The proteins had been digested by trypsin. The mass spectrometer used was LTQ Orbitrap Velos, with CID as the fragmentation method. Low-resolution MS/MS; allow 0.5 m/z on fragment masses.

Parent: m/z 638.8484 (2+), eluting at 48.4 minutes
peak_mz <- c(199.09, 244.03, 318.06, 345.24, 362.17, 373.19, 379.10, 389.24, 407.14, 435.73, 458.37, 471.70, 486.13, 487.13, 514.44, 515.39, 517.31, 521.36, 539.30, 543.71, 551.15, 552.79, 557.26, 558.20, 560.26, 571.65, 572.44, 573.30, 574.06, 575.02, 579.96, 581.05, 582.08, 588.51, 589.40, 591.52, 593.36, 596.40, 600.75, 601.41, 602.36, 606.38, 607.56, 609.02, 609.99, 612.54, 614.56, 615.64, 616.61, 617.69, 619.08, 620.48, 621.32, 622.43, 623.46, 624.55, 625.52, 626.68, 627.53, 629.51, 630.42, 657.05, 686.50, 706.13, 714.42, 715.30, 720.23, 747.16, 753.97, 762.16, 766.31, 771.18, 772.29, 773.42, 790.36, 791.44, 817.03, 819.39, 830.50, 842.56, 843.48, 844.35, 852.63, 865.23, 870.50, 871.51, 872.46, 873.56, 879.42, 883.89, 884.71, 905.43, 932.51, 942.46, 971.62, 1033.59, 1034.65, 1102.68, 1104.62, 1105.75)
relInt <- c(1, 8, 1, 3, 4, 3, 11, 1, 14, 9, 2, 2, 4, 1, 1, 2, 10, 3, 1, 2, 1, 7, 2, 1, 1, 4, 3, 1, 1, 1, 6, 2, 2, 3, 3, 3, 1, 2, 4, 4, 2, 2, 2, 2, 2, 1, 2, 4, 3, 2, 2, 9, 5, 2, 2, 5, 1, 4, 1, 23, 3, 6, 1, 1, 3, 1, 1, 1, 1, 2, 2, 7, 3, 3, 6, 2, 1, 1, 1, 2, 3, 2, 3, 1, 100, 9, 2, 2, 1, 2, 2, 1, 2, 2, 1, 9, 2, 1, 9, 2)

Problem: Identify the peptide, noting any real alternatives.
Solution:
- TAAYPTDVIGLR 99%

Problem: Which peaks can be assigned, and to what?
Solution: y_3+ 345.24, y_8+ 870.50, y_8++ 435.73, y_9+ 1033.59, y_9++ 517.31, y_10+ 1104.62, y_10++ 552.79, y_11++ 588.51, b_3+ 244.03, b_4+ 407.14, b_5-H2O+ 486.13, a_4+ 379.10, p-H2O++ 629.51, b_5-H2O+ M+1 487.13, y_8+ M+1 871.51, y_9+ M+1 1034.65, y_10+ M+1 1105.75